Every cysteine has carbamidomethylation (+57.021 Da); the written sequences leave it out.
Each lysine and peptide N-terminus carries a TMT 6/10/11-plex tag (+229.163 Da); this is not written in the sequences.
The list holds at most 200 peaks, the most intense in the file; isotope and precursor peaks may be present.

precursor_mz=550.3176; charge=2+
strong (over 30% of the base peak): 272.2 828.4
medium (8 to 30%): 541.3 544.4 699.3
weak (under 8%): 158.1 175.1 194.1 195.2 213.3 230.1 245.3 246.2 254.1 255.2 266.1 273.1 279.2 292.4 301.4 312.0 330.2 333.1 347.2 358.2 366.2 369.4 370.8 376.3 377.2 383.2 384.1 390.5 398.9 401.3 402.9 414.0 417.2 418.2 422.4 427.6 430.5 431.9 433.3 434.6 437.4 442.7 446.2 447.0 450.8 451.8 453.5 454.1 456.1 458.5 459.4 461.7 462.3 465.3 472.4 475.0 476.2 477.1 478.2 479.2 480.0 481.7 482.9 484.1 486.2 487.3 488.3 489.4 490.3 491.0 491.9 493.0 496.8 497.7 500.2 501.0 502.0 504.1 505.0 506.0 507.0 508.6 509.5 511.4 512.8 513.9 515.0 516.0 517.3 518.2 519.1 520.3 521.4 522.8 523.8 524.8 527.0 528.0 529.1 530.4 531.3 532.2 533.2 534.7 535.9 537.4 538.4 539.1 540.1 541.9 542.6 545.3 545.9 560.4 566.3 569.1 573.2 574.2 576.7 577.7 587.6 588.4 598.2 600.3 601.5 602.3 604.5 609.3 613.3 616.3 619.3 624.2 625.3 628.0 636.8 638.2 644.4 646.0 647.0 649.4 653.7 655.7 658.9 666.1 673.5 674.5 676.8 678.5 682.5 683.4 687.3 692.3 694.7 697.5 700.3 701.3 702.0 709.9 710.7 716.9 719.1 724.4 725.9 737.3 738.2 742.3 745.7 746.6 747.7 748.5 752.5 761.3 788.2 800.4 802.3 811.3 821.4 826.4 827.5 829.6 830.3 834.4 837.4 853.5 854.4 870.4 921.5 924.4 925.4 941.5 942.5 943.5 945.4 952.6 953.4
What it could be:
#1 QELVEPR | confident
Monoisotopic mass: 1098.6236 Da | Matched intensity: 47% | Backbone bonds with an ion: 6 of 6 | Specificity: one end was not made by the enzyme | Order not shown by the fragments: none
Identified fragments: 175.1 is y_1+, 272.2 is y_2+, 500.2 is y_4+, 613.3 is y_5+, 742.3 is y_6+, 358.2 is b_1+, 487.3 is b_2+, 600.3 is b_3+, 699.3 is b_4+, 828.4 is b_5+, 925.4 is b_6+, 255.2 is y_2-NH3+, 459.4 is a_2+, 800.4 is a_5+, 541.3 is precursor-H2O++, 488.3 is b_2+ isotope, 601.5 is b_3+ isotope, 700.3 is b_4+ isotope, 829.6 is b_5+ isotope

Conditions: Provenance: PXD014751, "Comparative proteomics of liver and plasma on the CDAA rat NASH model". Taxon: Rattus norvegicus. Recorded for this sample: strain: Han Wistar (RjHan:WI); time: 12 weeks on diet; diet: CDAA and CSAA animals mixed in one TMT plex. enzyme=trypsin. Fragment spectra were generated by CID and measured on Orbitrap Fusion Lumos. Low-resolution MS/MS; allow 0.5 m/z on fragment masses.